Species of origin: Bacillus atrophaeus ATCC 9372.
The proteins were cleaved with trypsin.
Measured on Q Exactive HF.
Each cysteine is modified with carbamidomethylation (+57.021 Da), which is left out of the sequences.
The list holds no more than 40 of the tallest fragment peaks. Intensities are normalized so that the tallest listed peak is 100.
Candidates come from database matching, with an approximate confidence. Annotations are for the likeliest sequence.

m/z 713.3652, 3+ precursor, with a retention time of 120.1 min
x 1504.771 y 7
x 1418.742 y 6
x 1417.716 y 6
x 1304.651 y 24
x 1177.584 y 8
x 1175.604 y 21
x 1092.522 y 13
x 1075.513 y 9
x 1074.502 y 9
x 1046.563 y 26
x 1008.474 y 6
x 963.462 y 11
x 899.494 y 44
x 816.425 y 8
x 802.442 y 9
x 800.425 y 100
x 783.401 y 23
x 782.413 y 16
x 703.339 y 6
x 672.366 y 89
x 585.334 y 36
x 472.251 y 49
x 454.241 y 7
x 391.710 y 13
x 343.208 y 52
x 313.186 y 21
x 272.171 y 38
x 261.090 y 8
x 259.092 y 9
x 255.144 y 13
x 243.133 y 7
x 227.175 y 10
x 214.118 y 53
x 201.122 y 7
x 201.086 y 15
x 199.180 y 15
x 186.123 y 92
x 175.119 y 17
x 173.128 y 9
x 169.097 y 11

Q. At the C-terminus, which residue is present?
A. R = arginine.

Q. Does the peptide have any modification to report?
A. No.

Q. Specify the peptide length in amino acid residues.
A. A total of 19 residues.

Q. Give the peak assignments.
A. 169.10: internal AP | 173.13: internal SI-CO | 175.12: y1 | 186.12: a2 | 201.09: internal EA | 201.12: internal SI | 214.12: b2 | 243.13: internal IE | 255.14: y2-NH3 | 259.09: internal EE | 272.17: y2 | 313.19: b3 | 343.21: y3 | 391.71: y7-H2O++ | 454.24: y4-H2O | 472.25: y4 | 585.33: y5 | 672.37: y6 | 703.34: b7-H2O | 782.41: y7-H2O | 783.40: y7-NH3 | 800.43: y7 | 816.43: b8-H2O | 899.49: y8 | 1046.56: y9 | 1074.50: b10-H2O | 1075.51: b10-H2O M+1 | 1092.52: b10 | 1175.60: y10 | 1304.65: y11 | 1417.72: y12 | 1504.77: y13

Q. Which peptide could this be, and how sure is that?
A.
1. NVVGTYSIEEFVQSLEAPR (99%)

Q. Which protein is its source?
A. 6-phosphogluconate dehydrogenase, decarboxylating (BATR1942_10240, A0ABN3ZBJ5), residues 50 to 68.

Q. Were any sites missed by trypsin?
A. Missed sites: 0.

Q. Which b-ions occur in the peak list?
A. b2, b3 and b10.

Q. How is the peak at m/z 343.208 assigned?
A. mz=343.208; ion=y3; description=the last 3 residues (APR), charge 1+